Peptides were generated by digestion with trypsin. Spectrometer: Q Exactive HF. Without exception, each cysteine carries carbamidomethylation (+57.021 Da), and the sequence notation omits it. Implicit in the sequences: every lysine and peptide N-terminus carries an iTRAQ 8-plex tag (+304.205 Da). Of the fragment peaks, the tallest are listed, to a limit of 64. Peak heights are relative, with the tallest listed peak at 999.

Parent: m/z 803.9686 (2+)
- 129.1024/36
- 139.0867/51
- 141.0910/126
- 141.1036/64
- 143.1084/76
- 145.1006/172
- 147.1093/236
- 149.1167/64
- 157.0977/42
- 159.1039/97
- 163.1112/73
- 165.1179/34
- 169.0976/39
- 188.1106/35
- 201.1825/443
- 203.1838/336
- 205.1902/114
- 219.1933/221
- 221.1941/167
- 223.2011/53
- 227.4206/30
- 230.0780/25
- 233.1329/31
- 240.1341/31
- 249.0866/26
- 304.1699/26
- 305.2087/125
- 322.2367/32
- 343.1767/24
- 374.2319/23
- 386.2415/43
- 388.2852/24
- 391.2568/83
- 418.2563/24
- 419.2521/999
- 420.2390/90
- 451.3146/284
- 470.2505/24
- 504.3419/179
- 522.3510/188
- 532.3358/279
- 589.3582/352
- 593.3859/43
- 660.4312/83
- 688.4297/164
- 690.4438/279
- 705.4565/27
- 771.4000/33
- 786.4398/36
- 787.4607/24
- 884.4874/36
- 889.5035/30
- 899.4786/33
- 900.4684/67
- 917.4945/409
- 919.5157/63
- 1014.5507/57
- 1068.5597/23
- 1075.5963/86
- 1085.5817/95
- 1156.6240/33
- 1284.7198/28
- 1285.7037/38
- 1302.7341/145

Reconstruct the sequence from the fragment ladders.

Precursor at m/z 803.9686 and 2+, hence neutral mass 1605.923 Da.

y series, C-terminal end first, starting from the mass of water plus a proton (19.018):
y1 451.3146: +432.2968 = K(+304.21)
y2 522.3510: +71.0364 = A
y3 593.3859: +71.0349 = A
y4 690.4438: +97.0579 = P
y6 919.5157: +229.0719 = a gap that fits D + N (order open)
y8 1075.5963: +156.0806 = a gap that fits G + V (order open)
Between the last y ion and the whole peptide (MH+): 531.33 = a gap that fits A + R, or L/I + N, or Q + V, after taking off the terminal +304.21 (order open)

Beginning at a proton (1.007), read the b ions from the N-terminus:
b1 419.2521: +418.2448 = N with the terminal +304.21
b2 532.3358: +113.0837 = L/I
b3 589.3582: +57.0224 = G
b4 688.4297: +99.0715 = V
b6 917.4945: +229.0648 = a gap that fits D + N (order open)
b7 1014.5507: +97.0562 = P
b8 1085.5817: +71.0310 = A
b9 1156.6240: +71.0423 = A
From the last b ion up to MH+ less water: 432.30 = K(+304.21)

The steps fix NLGV<gap 229.0648>PAAK, where a mass stands for residues that they leave open. L stands for leucine or isoleucine, which have the same mass.

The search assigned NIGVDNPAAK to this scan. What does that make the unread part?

The gap of 229.0648 is DN, calculated 229.070.
Whole peptide: calculated 1605.930 Da, measured 1605.923.

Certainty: 99%
Fragment annotation:
129.1024,int. GV-CO
157.0977,int. GV
169.0976,int. PA
230.0780,int. DN
240.1341,int. PAA
305.2087,whole tag
391.2568,a1
419.2521,b1
451.3146,y1
504.3419,a2
522.3510,y2
532.3358,b2
589.3582,b3
593.3859,y3
660.4312,a4
688.4297,b4
690.4438,y4
787.4607,y5-NH3
889.5035,a6
899.4786,b6-H2O
900.4684,b6-NH3
917.4945,b6
919.5157,y6
1014.5507,b7
1068.5597,b8-NH3
1075.5963,y8
1085.5817,b8
1156.6240,b9